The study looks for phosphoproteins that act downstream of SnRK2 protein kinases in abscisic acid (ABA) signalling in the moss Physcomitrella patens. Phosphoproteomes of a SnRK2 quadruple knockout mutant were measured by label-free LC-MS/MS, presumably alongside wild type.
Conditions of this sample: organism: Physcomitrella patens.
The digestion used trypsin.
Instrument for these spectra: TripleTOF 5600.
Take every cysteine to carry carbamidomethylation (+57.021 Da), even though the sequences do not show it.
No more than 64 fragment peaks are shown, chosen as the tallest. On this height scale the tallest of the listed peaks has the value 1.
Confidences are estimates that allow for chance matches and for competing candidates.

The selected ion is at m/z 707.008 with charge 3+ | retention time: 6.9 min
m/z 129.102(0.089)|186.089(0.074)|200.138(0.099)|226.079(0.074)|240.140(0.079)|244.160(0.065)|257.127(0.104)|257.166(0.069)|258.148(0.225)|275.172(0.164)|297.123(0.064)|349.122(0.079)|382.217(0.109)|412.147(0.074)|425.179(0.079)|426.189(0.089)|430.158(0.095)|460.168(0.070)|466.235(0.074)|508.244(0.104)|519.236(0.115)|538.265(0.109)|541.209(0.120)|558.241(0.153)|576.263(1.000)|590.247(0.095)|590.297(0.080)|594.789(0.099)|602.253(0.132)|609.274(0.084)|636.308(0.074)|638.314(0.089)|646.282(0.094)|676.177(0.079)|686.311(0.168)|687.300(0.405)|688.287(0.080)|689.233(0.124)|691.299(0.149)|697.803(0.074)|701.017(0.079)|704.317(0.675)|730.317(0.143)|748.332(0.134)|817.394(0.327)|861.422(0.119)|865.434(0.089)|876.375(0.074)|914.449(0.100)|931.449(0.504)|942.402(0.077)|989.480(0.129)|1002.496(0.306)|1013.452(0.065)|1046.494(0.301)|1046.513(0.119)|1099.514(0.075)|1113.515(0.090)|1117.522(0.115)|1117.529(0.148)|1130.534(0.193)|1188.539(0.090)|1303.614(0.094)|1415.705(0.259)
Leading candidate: AGISNM(ox)TGLQGAANIQGEDQK (confident)
Molecular formula: C85H143N27O34S | Explained intensity: 66% | Bond coverage: 12 of 20 | Neutral mass: 2118.002 Da | Residues the ladder does not order: A1-T7, E18-D19, Q20-K21
Assigned peaks:
275.172	y(2)
519.236	y(4)
576.263	y(5)
704.317	y(6)
817.394	y(7)
931.449	y(8)
466.235	y(8)++
1002.496	y(9)
1130.534	y(11)
691.299	b(7)
748.332	b(8)
861.422	b(9)
989.480	b(10)
1046.494	b(11)
1117.529	b(12)
1415.705	b(15)
129.102	y(1)-H2O
258.148	y(2)-NH3
558.241	y(5)-H2O
686.311	y(6)-H2O
687.300	y(6)-NH3
1113.515	y(11)-NH3
730.317	b(8)-H2O
1099.514	b(12)-H2O
701.017	precursor-H2O+++
186.089	int. QG
257.127	int. QGA
430.158	int. QGED